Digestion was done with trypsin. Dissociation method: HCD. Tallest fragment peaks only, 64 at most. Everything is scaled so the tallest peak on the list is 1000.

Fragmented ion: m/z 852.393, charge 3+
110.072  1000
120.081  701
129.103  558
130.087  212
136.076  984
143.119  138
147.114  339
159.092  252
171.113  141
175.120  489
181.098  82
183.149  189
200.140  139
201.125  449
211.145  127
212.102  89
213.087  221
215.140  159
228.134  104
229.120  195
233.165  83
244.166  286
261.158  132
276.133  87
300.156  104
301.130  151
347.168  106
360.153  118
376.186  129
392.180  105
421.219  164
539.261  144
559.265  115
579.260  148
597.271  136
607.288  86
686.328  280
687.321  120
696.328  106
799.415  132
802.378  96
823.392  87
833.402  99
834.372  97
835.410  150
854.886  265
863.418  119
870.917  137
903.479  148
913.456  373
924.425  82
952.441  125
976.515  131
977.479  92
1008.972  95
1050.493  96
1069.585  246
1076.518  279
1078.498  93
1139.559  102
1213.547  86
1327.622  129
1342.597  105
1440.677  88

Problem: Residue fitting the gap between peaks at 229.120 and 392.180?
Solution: Spacing 163.060 -> tyrosine (Y), residue mass 163.063.

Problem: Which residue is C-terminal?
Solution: Arginine, i.e. R.

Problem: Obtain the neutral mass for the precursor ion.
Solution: The m/z less the proton mass (1.00728), all multiplied by 3, is 2554.157 Da.

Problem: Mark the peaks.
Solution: 110.072 -> imm H, 120.081 -> imm F, 136.076 -> imm Y, 175.120 -> y1, 200.140 -> int(LN-CO), 201.125 -> a2, 228.134 -> int(LN), 229.120 -> b2, 233.165 -> int(LF-CO), 261.158 -> int(LF), 301.130 -> int(YH), 392.180 -> b3, 539.261 -> y5, 607.288 -> y10++, 686.328 -> y6, 799.415 -> y7, 802.378 -> y13++, 870.917 -> y14++, 913.456 -> y8, 924.425 -> a7, 952.441 -> b7, 1008.972 -> b15++, 1076.518 -> y9, 1327.622 -> y11, 1342.597 -> b10, 1440.677 -> y12

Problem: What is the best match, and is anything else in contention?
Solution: DLYM[Oxidation]LYHYLNHYNLFGSGYR
Estimated probability: 0.90